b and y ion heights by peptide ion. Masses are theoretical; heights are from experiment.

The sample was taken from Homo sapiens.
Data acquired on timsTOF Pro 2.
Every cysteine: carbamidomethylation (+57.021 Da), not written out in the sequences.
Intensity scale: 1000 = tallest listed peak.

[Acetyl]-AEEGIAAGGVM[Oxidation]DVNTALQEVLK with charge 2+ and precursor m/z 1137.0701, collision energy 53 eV
372.140	787 = b3
429.162	1000 = b4
488.308	307 = y4
542.246	720 = b5
613.283	507 = b6
616.366	133 = y5
684.320	187 = b7
729.451	613 = y6
800.488	133 = y7
897.431	787 = b10
1015.578	280 = y9
1159.494	626 = b12
1229.674	307 = y11
1376.709	573 = y12
1532.799	347 = y14
1589.820	360 = y15
1660.857	133 = y16

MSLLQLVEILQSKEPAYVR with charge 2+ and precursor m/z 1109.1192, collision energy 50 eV
274.187	101 = y2
332.164	606 = b3
445.248	465 = b4
508.288	111 = y4
573.307	323 = b5
605.341	1000 = y5
686.391	273 = b6
734.383	222 = y6
785.459	323 = b7
862.478	101 = y7
914.502	242 = b8
949.510	364 = y8
1027.586	202 = b9
1077.569	293 = y9
1190.653	333 = y10
1303.737	364 = y11
1355.760	111 = b12
1432.779	444 = y12
1531.848	354 = y13

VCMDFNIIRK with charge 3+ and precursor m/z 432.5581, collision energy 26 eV
303.214	1000 = y2
416.298	217 = y3
506.174	109 = b4
518.784	228 = y8++
529.382	130 = y4
643.425	293 = y5
790.493	250 = y6
905.520	130 = y7
1036.561	272 = y8

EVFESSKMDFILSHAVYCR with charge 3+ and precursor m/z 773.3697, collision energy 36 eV
229.118	64 = b2
335.150	153 = y2
376.187	153 = b3
403.192	624 = y6++
446.708	153 = y7++
498.213	76 = y3
503.250	280 = y8++
592.261	185 = b5
597.281	64 = y4
600.766	172 = b10++
668.318	1000 = y5
805.377	140 = y6
820.408	274 = y13++
863.924	242 = y14++
892.409	580 = y7
907.440	401 = y15++
910.948	204 = b16++
971.961	248 = y16++
1005.493	153 = y8
1045.495	344 = y17++
1053.456	198 = b9
1118.578	146 = y9
1200.524	64 = b10
1313.608	229 = b11
1511.713	64 = y12

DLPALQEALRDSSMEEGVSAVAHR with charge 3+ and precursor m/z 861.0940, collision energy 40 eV
229.118	528 = b2
398.725	1000 = y8++
463.246	490 = y9++
510.292	490 = b5
553.320	642 = y5
593.288	189 = y11++
640.353	490 = y6
739.421	509 = y7
796.442	208 = y8
925.485	472 = y9
1036.495	943 = y19++
1054.528	472 = y10
1107.616	189 = b10
1185.568	396 = y11
1359.632	755 = y13
1396.707	472 = b13
1474.659	415 = y14

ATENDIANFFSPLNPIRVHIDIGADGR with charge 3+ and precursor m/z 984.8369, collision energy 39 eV
302.135	372 = b3
531.205	766 = b5
588.310	255 = y6
604.828	458 = y11++
644.289	128 = b6
703.337	245 = y7
709.897	1000 = y13++
871.987	511 = y16++
915.503	553 = y17++
953.480	138 = y9
976.437	234 = b9
989.037	489 = y18++
1052.548	117 = y10
1062.571	266 = y19++
1069.045	500 = b19++
1119.593	585 = y20++
1155.111	809 = y21++
1210.537	426 = b11
1211.653	819 = y22++
1361.185	564 = b25++
1390.709	106 = y25++